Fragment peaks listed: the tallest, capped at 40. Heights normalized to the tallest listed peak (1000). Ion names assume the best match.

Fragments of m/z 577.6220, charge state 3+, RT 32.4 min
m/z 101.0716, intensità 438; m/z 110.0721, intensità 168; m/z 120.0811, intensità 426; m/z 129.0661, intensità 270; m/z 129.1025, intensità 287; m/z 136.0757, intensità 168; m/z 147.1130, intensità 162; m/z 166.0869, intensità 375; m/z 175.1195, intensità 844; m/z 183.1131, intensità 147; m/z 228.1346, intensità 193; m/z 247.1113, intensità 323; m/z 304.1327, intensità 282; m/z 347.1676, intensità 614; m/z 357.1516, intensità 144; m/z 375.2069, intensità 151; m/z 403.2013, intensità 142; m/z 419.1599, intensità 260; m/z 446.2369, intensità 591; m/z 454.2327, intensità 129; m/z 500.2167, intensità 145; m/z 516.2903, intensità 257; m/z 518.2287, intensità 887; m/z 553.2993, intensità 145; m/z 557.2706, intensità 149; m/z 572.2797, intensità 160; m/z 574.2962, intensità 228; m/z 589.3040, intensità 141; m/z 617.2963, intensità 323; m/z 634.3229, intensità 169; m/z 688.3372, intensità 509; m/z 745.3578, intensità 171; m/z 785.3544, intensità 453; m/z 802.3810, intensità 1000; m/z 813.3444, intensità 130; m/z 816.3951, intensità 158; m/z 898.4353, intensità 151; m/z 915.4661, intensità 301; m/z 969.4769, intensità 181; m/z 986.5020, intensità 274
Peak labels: y1 +R (175.12), y3 +GD (347.17), y4 +V (446.24), y5 +Q (574.30), y6 +N (688.34), y7 +N (802.38), y8 +L (915.47), y9 +A (986.50), b2 +VM(+15.99) (247.11), b3 +G (304.13), b4 +V (403.20), b5 +D (518.23), b6 +V (617.30), b7 +Q (745.36), b8 +A (816.40), y5-NH3 (557.27), y7-NH3 (785.35), y8-NH3 (898.44), y9-NH3 (969.48), b2-CH4SO (183.11), b5-CH4SO (454.23), b5-H2O (500.22), b6-CH4SO (553.30), a4 (375.21), a6 (589.30), internal-VQ (228.13), internal-NNQ (357.15), internal-M(+15.99)GVD (419.16), imm(Q) (101.07)
Rank 1: VM(+15.99)GVDVQALNNQVGDR [99%]
Mods: oxidation on M2; Error: +1.4 ppm; Intensity explained: 79%; Cleavages seen: 13 of 15; From protein: RIB43A-like with coiled-coils protein 1 (RIBC1, Q8N443); Protein positions: 37-52; Taxon: Homo sapiens; Residues whose order the peaks leave open: V1-M2, G14-D15

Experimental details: This one is from Homo sapiens. Experimental condition: material: ejaculated spermatozoa. Digested with trypsin. Fragmented using HCD.